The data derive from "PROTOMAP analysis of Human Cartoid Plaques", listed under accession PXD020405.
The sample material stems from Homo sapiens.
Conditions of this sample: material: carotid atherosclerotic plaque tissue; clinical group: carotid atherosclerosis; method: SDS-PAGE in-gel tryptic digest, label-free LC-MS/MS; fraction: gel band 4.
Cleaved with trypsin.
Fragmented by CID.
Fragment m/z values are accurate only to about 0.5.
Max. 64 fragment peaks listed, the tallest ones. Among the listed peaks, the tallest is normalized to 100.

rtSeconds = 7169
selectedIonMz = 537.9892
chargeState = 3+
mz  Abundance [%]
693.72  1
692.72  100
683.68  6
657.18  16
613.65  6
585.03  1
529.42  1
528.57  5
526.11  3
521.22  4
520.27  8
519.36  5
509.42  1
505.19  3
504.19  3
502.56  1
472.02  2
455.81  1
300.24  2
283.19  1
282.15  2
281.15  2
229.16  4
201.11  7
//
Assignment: DIASGLIGPLIIC(pam)KK
Conf.: 65%
Marked peaks:
| m/z | ion |
|---|---|
| 472.02 | y8++ |
| 528.57 | y9++ |
| 613.65 | y11++ |
| 657.18 | y12++ |
| 692.72 | y13++ |
| 229.16 | b2 |
| 526.11 | b11++ |
| 520.27 | y9-NH3++ |
| 201.11 | a2 |